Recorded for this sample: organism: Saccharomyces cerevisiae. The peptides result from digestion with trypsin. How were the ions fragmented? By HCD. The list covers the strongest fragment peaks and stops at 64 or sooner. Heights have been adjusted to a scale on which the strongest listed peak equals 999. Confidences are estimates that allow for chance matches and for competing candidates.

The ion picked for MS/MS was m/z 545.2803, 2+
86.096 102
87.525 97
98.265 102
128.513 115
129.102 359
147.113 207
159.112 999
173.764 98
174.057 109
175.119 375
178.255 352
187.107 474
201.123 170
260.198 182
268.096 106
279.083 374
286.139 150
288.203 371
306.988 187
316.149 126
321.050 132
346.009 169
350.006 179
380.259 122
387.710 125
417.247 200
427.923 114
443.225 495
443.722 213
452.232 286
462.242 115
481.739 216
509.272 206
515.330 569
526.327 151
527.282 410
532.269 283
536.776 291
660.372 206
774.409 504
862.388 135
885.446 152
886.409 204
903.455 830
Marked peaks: 175.119 -> y1, 288.203 -> y2, 417.247 -> y3, 532.269 -> y4, 660.372 -> y5, 774.409 -> y6, 387.710 -> y6++, 903.455 -> y7, 452.232 -> y7++, 187.107 -> b2, 316.149 -> b3, 885.446 -> y7-H2O, 443.225 -> y7-H2O++, 443.722 -> y7-NH3++, 159.112 -> a2, 536.776 -> precursor-NH3++, 86.096 -> immonium L/I
Suggested sequence: SVENKDEIR
P(correct): 99%
Modified residues: none
Bond coverage: 7 of 8
Order taken from the database: S1-V2